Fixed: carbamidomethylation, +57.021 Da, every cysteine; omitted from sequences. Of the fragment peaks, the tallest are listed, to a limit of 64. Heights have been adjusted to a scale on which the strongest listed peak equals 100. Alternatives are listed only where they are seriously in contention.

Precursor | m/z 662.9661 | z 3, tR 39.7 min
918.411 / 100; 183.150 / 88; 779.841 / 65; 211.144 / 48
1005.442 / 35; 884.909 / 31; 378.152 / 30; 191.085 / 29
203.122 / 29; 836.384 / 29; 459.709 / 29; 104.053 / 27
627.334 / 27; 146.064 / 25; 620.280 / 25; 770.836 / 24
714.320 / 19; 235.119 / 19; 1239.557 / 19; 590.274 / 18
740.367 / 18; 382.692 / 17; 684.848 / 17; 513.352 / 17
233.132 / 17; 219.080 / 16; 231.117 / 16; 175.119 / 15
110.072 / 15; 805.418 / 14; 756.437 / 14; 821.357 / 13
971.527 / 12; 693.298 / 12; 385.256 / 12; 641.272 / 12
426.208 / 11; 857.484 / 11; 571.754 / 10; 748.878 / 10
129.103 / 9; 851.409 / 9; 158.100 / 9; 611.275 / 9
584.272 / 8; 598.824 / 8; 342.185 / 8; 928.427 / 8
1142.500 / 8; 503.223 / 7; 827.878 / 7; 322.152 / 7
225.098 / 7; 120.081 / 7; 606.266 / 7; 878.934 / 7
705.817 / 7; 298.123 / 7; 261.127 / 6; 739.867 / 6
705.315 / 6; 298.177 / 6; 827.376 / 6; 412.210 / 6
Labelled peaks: 918.411 y9; 183.150 int(PI-CO); 779.841 y15++; 211.144 int(PI); 1005.442 y10; 884.909 y17++; 191.085 a2; 836.384 y16++; 459.709 y9++; 104.053 M immonium; 620.280 y12++; 770.836 y15-H2O++; 714.320 y14++; 235.119 int(PH); 1239.557 y12; 590.274 y17+++; 219.080 b2; 175.119 y1; 110.072 H immonium; 821.357 y8; 693.298 y6; 571.754 y11++; 611.275 y12-H2O++; 342.185 int(PIM); 928.427 y18++; 1142.500 y11; 503.223 y10++; 322.152 int(SPH); 225.098 int(HS); 606.266 y5; 705.817 y14-H2O++ 13C; 298.123 b3-H2O; 705.315 y14-H2O++; 298.177 int(SPI); 827.376 b8-H2O
Peptide: MSPIMTSPHSPGASGNMER (99%)
Formula: C80H131N25O28S3 | Theoretical neutral mass: 1985.8758 Da | Backbone bonds with an ion: 13 of 18 | Protein match: Rho guanine nucleotide exchange factor 12 (ARHGEF12, Q9NZN5) | Position in protein: 169-187 | Taxon: Homo sapiens | Precursor neutral mass: 1985.876 Da
Another precursor seems to contribute: MVM[+15.9949]IQDGPQNTGADKPLR [z=3] - 231.117 b2; 378.152 b3; 385.256 y3; 513.352 y4; 756.437 y7; 857.484 y8; 971.527 y9

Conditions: The analysed material came from Homo sapiens. Sample conditions: material: kidney tissue; method: LC-MS/MS, Q Exactive HF. Peptide fragmentation: HCD.